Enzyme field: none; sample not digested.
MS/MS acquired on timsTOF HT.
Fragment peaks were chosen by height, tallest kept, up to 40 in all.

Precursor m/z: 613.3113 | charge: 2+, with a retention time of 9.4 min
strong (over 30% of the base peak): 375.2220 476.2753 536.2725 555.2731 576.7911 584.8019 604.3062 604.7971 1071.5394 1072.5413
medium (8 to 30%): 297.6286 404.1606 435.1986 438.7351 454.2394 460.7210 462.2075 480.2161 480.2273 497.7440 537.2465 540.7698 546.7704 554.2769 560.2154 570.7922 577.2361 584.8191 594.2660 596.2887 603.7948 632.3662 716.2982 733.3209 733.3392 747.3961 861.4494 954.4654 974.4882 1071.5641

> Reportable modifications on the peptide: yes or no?
No, none to report.

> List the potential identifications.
{"GPPNNNGVTKEV": "99%"}

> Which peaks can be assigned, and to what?
1072.5413	y10 M+1
476.2753	y4
1071.5394	y10
584.8019	y11++
604.3062	prec-H2O++
536.2725	y10++
375.2220	y3
604.7971	prec-NH3++
733.3209	b8-NH3
974.4882	y9
577.2361	b6-NH3
632.3662	y6
594.2660	b6
462.2075	b5-H2O
480.2161	b5